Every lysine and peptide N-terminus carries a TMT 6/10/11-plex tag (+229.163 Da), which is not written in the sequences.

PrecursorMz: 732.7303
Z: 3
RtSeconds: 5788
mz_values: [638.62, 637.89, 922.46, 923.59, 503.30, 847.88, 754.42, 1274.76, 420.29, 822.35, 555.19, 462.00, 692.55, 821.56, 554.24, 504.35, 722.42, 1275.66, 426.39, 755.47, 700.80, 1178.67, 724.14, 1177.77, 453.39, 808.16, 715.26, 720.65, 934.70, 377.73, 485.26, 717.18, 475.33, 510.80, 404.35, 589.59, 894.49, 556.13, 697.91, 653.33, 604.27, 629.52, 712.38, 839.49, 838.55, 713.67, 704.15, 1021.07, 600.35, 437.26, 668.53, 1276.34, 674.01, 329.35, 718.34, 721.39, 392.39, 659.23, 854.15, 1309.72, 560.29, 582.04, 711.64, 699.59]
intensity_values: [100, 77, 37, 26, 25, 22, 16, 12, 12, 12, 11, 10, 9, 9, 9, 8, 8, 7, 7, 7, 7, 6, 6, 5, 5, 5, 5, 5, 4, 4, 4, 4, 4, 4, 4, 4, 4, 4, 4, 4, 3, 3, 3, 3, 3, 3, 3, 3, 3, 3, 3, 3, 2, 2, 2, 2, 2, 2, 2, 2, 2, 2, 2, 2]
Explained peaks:
- 329.35: y3
- 555.19: y5
- 692.55: y6
- 839.49: y7
- 420.29: y7^2
- 1177.77: y10
- 589.59: y10^2
- 1274.76: y11
- 637.89: y11^2
- 847.88: y16^2
- 404.35: b2
- 503.30: b3
- 600.35: b4
- 754.42: b6
- 922.46: b8
- 462.00: b8^2
- 821.56: b14^2
- 934.70: b16^2
- 822.35: y7-17
- 485.26: b3-18
- 475.33: a3
- 504.35: b3 iso1
- 556.13: y5 iso1
- 755.47: b6 iso1
- 923.59: b8 iso1
- 1275.66: y11 iso1
ID: SSVPPGPAPPLQFHPQ[Deamidated]GPR - 0.95
Calculated monoisotopic mass: 2195.1690 Da
Precursor error: +0.0 ppm
Explained intensity: 59%
Bond coverage: 10 of 18
Organism: Mus musculus
Observed mass: 2195.169 Da
Order taken from the database: S1-S2, P5-G6, P7-A8, P10-Q12, P15-Q16, G17-R19

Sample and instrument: Sample source (organism): Mus musculus. Proteolysis was carried out with trypsin. Measured on Orbitrap Fusion Lumos (CID). Fragment masses are of low resolution, good to about 0.5 m/z.